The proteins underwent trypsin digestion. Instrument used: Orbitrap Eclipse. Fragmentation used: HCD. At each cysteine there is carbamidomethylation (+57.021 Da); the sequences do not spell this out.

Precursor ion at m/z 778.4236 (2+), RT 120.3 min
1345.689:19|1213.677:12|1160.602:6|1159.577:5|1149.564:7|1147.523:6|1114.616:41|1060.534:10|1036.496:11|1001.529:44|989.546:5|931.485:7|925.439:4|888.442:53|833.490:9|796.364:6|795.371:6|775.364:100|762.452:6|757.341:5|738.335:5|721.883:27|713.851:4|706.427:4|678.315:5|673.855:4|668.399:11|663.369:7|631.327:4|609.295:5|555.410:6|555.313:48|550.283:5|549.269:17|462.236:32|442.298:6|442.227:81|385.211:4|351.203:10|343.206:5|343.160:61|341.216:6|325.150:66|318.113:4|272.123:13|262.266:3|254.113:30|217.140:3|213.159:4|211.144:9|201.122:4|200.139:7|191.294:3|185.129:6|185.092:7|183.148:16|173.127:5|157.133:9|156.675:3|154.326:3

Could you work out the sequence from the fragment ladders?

With m/z 778.4236 and charge 2+, the precursor has a neutral mass of 1554.833 Da.

y ladder, starting at 19.018 for water plus a proton, read from the C-terminus:
y? 462.236: +443.218 = an unread stretch
y? 549.269: +87.033 = S
y? 678.315: +129.046 = E
y? 775.364: +97.049 = P
y? 888.442: +113.078 = L/I
y? 1001.529: +113.087 = L/I
y? 1114.616: +113.087 = L/I
y? 1213.677: +99.061 = V
From the end of the y ladder to the whole peptide (MH+): 342.16 = a gap (could be R + W, in either order)

b ions: N-terminus first, starting mass one proton (1.007):
b2 185.092: +184.085 = a gap (could be P + S, in either order)
b3 272.123: +87.031 = S
b4 343.160: +71.037 = A
b5 442.227: +99.067 = V
b6 555.313: +113.086 = L/I
b7 668.399: +113.086 = L/I

Together the steps give <gap 184.085>SAVLLLPES<gap 443.218>, with each open stretch written as its mass. L = Leu or Ile.

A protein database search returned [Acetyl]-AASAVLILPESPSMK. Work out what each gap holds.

184.085 Da is [Acetyl]-AA, whose residues add up to 184.085.
443.218 Da is PSMK, whose residues add up to 443.220.
Whole peptide: calculated 1554.833 Da, measured 1554.833.

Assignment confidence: firm
Matched peaks: 462.24 y4; 549.27 y5; 678.32 y6; 775.36 y7; 888.44 y8; 1001.53 y9; 1114.62 y10; 1213.68 y11; 185.09 b2; 272.12 b3; 343.16 b4; 442.23 b5; 555.31 b6; 668.40 b7; 254.11 b3-18; 325.15 b4-18; 183.15 internal-LP-28; 211.14 internal-LP; 213.16 internal-VL